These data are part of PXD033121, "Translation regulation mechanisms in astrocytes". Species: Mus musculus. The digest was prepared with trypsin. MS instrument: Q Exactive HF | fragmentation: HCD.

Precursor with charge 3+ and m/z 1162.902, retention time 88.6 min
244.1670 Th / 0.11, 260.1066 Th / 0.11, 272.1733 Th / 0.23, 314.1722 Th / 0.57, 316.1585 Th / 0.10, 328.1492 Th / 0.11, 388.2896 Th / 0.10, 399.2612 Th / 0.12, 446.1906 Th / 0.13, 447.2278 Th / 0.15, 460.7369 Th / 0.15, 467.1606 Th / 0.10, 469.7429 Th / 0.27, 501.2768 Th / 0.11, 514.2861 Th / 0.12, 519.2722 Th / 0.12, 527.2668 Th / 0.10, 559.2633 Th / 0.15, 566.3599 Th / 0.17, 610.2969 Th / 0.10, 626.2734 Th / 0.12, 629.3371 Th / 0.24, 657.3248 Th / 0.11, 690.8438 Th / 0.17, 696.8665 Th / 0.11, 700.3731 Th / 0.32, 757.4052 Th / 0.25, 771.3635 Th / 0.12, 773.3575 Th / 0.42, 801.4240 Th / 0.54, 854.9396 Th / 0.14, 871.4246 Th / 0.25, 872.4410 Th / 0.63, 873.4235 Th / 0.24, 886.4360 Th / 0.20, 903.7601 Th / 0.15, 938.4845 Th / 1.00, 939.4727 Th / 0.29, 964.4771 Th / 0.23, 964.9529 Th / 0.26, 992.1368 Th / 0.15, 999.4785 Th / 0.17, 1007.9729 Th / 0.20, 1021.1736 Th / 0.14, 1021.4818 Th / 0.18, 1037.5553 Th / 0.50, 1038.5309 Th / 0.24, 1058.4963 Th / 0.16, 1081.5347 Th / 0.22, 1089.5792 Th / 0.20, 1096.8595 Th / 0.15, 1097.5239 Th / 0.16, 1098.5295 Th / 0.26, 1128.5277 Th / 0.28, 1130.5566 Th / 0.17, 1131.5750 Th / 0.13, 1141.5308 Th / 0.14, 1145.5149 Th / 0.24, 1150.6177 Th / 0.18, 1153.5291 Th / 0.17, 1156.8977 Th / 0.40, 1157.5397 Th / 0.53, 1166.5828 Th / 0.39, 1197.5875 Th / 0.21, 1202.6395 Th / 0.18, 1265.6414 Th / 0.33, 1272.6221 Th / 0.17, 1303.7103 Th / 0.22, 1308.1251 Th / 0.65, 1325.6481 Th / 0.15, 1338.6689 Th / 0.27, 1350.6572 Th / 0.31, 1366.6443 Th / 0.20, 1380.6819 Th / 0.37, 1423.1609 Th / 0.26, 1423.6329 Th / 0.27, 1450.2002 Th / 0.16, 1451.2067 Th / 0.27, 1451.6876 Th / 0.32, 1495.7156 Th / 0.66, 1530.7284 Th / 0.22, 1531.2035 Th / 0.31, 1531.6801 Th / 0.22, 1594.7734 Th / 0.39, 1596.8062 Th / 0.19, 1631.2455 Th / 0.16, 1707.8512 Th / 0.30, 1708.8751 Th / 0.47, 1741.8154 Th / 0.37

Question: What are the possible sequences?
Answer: VVDISKDDPEVQFSWFVDDVEVHTAQTQPR, confident

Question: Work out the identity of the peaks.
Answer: y2 272.1733 | b3 314.1722 | internal SKDD 446.1906 | y8-H2O++ 460.7369 | y8++ 469.7429 | y4 501.2768 | b5 514.2861 | y9++ 519.2722 | y5 629.3371 | y12++ 690.8438 | y6 700.3731 | b7 757.4052 | b14-H2O++ 771.3635 | y7 801.4240 | y15++ 871.4246 | b8 872.4410 | b15++ 873.4235 | y8 938.4845 | y16++ 964.4771 | y17-NH3++ 999.4785 | y17++ 1007.9729 | y9 1037.5553 | y18++ 1081.5347 | b10 1098.5295 | precursor-H2O+++ 1156.8977 | y10 1166.5828 | b11 1197.5875 | y11 1265.6414 | y22++ 1308.1251 | b12 1325.6481 | y12 1380.6819 | y24++ 1423.1609 | y13 1495.7156 | y26++ 1530.7284 | y14 1594.7734